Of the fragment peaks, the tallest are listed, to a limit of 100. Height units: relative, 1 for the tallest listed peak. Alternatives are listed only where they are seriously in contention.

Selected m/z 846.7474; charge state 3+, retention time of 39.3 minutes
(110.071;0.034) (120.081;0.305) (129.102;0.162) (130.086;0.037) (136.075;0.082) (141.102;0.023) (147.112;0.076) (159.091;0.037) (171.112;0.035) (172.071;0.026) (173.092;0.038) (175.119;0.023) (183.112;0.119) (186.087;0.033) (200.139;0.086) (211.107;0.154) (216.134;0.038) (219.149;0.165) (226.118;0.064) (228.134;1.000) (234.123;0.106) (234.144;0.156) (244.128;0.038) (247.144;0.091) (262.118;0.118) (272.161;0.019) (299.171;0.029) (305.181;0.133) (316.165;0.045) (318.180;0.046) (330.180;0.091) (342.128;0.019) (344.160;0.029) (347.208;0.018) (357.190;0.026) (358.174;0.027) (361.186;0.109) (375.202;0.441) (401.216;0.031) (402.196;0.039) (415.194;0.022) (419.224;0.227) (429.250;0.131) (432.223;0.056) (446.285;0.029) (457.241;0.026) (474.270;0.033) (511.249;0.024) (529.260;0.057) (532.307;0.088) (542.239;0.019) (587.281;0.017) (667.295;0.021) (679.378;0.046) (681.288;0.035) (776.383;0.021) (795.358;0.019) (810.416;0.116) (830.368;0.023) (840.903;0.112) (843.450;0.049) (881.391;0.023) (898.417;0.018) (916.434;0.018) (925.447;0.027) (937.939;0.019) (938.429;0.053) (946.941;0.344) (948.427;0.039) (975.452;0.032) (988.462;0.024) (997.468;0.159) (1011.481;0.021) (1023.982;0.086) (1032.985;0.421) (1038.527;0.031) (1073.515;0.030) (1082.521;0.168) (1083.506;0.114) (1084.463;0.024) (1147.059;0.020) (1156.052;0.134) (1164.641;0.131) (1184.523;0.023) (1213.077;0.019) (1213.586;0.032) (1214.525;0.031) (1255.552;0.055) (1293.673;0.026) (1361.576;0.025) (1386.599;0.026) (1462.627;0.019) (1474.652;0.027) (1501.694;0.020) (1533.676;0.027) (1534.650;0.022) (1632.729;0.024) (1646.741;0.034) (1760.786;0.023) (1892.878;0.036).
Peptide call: INFVATPDEQNRDLDMFINASK [secure]
PTMs: none
Chemical formula: C110H172N30O37S
Monoisotopic mass: 2537.2220 Da
Mass error: -0.7 ppm
Matched intensity: 76%
Protein: Attractin (ATRN, O75882)
Residues: 1180-1201
Precursor neutral mass: 2537.220 Da
What each peak is:
* 147.11 = y1
* 234.14 = y2
* 305.18 = y3
* 419.22 = y4
* 532.31 = y5
* 679.38 = y6
* 810.42 = y7
* 925.45 = y8
* 1038.53 = y9
* 776.38 = y13 2+
* 840.90 = y14 2+
* 898.42 = y15 2+
* 1892.88 = y16
* 946.94 = y16 2+
* 997.47 = y17 2+
* 1032.99 = y18 2+
* 1082.52 = y19 2+
* 1156.05 = y20 2+
* 1213.08 = y21 2+
* 228.13 = b2
* 375.20 = b3
* 474.27 = b4
* 129.10 = y1-H2O
* 130.09 = y1-NH3
* 216.13 = y2-H2O
* 401.22 = y4-H2O
* 402.20 = y4-NH3
* 511.25 = y9-NH3 2+
* 937.94 = y16-H2O 2+
* 938.43 = y16-NH3 2+
* 988.46 = y17-H2O 2+
* 1023.98 = y18-H2O 2+
* 1073.52 = y19-H2O 2+
* 211.11 = b2-NH3
* 357.19 = b3-H2O
* 358.17 = b3-NH3
* 457.24 = b4-NH3
* 200.14 = a2
* 347.21 = a3
* 171.11 = int(VA)
* 173.09 = int(AT)
* 186.09 = int(NA)
* 219.15 = int(FV-CO)
* 234.12 = int(NF-CO)
* 247.14 = int(FV)
* 262.12 = int(NF)
* 272.16 = int(VAT)
* 299.17 = int(INA)
* 318.18 = int(FVA)
* 342.13 = int(PDE)
* 361.19 = int(NFV)
* 432.22 = int(NFVA)
* 120.08 = immonium F
* 1213.59 = y21 2+ iso1

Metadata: Organism: Homo sapiens. The sample: material: urine; clinical group: healthy; extract: protein fraction (ultrafiltration retentate, digested); fraction: fraction 6; method: LC-MS/MS, Q Exactive. Which fragmentation method? HCD.